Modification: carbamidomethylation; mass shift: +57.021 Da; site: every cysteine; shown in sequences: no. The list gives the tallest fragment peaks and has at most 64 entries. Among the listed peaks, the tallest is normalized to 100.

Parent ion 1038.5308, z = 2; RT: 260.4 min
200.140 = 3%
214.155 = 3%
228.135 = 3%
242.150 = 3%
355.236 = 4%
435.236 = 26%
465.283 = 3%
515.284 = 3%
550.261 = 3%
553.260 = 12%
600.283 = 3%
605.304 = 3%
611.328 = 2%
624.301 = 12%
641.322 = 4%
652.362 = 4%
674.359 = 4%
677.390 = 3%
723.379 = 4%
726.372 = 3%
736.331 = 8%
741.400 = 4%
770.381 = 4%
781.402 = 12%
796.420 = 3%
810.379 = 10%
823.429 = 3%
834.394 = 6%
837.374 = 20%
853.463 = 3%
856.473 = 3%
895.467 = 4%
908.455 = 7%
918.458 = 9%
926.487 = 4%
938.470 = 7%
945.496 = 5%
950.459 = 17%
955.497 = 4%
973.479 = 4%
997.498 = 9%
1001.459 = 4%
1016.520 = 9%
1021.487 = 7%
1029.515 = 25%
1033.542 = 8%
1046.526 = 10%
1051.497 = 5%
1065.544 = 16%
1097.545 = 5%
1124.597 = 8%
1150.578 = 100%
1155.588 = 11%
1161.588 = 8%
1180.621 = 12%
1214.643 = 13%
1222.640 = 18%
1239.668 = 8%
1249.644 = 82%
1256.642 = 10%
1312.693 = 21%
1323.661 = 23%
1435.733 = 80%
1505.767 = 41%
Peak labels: 435.236 (y3 +PYR), 550.261 (y4 +D), 736.331 (y6 +GE), 837.374 (y7 +T), 950.459 (y8 +L), 1150.578 (y10 +LS), 1249.644 (y11 +V), 1435.733 (y12 +W), 228.135 (b2 +QV), 641.322 (b6), 926.487 (b8 +WV), 1239.668 (b11 +LSL), 553.260 (b5-NH3), 624.301 (b6-NH3), 810.379 (b7-NH3), 908.455 (b8-H2O), 1222.640 (b11-NH3), 200.140 (a2), 1029.515 (precursor-H2O++)
Best match: QVLNDAWVLSLTGEDPYR
Conf.: secure
Modified residues: none
Calculated monoisotopic mass: 2075.0324 Da
Precursor mass error: +7.1 ppm
Share of listed intensity explained: 57%
Backbone bonds with an ion: 9 of 17
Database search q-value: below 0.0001
Protein match: Corepressor complex CRC230 (BN1205_106750, A0A0F7V117)
Organism: Toxoplasma gondii
Precursor neutral mass: 2075.047 Da

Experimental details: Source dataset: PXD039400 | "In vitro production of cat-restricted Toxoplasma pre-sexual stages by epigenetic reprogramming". Organisms in this study: Homo sapiens and Toxoplasma gondii RH. Recorded for this sample: strain: RH AP2XII-1 mAID / AP2XI-2 mAID; material: infected human foreskin fibroblast cells; genotype: AP2XII-1 and AP2XI-2 conditional double knockdown (auxin-inducible degron); treatment: indole-3-acetic acid (AP2 depletion); time: 48 h; medium: DMEM with 10% fetal bovine serum. The digest was prepared with trypsin. For these measurements the instrument was Q Exactive HF.